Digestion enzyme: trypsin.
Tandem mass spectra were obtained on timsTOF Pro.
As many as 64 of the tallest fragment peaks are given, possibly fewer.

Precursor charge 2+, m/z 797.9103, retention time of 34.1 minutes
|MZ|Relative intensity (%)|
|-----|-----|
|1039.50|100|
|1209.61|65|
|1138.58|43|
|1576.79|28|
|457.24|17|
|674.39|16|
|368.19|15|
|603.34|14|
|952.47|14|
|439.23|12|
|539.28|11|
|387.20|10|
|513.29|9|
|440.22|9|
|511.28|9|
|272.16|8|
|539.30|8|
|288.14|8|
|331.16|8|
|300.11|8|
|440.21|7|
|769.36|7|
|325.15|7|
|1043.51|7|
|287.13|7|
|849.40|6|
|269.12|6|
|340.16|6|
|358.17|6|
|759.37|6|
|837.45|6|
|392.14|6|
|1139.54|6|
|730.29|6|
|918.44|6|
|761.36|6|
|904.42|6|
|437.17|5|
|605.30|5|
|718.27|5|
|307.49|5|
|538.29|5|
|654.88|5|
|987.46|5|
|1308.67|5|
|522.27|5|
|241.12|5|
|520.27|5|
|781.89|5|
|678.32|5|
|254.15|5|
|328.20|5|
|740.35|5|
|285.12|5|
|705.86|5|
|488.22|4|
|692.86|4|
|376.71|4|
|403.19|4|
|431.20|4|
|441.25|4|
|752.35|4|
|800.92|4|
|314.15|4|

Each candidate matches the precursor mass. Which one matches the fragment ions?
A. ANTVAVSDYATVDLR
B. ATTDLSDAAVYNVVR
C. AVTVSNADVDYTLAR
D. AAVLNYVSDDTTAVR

ANTVAVSDYATVDLR, choice A. Matched b and y ions stand at 11 for A, 0 for B, 3 for C and 0 for D.

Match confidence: 99%
Annotated peaks: 269.12 -> b3-H2O | 368.19 -> b4-H2O | 439.23 -> b5-H2O | 440.21 -> b5-NH3 | 457.24 -> b5 | 520.27 -> y9 2+ | 539.28 -> b6-NH3 | 603.34 -> y5 | 605.30 -> y11 2+ | 674.39 -> y6 | 740.35 -> b8-H2O | 837.45 -> y7 | 904.42 -> b9-NH3 | 952.47 -> y8 | 1039.50 -> y9 | 1138.58 -> y10 | 1209.61 -> y11 | 1308.67 -> y12